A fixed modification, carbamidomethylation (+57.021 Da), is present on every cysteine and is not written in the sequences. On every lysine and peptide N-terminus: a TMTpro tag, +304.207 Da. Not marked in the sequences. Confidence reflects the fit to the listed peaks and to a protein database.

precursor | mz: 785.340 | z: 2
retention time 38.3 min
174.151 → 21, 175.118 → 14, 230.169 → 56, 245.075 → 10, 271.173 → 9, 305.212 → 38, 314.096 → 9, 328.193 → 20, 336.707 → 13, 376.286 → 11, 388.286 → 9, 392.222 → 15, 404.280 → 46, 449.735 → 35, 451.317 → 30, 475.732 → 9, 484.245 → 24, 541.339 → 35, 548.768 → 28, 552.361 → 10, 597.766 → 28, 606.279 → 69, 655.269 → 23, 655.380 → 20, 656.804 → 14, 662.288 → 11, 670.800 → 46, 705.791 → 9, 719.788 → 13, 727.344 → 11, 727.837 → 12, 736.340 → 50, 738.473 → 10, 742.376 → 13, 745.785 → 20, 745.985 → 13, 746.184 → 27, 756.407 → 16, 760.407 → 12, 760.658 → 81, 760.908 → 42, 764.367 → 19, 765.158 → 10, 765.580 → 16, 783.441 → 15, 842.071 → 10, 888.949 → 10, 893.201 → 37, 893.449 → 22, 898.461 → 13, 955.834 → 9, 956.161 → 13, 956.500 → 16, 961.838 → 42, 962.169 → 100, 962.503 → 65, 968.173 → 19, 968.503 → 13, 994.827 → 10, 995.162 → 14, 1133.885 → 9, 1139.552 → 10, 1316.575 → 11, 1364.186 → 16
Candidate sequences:
1. VHNQDS[+79.9663]EDEL [99%]
Elemental formula: C55[13C]7H98N15[15N]2O28P | Intensity explained: 32% | Backbone bonds with an ion: 7 of 9 | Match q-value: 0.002 | Protein match: BBSome complex assembly protein BBS10 (BBS10, Q8TAM1) | Position in protein: 714-723 | Protein's organism: Homo sapiens | Order not fixed by the main ion series: S6-D8
Peaks accounted for: whole tag (305.212), a1 (376.286), b1 (404.280), b5(2+) (449.735), b6-H3PO4(2+) (484.245), b2 (541.339), b7-H3PO4(2+) (548.768), b8-H3PO4(2+) (606.279), b8(2+) (655.269), b3 (655.380), b9-H3PO4(2+) (670.800), b9(2+) (719.788), prec-H3PO4(2+) (736.340), b4 (783.441), b5 (898.461)

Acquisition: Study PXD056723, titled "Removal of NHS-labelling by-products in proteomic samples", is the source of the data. Organisms in this study: Homo sapiens and Bos taurus. The sample: strain: Expi293; material: cell line tryptic peptides; treatment: pooled quench conditions; extract: phosphopeptide enriched (Zr IMAC); pooled channels: Tris, hydroxylamine, methylamine quench. Protease for the digest: trypsin. Instrument: Orbitrap Ascend; fragmentation: HCD.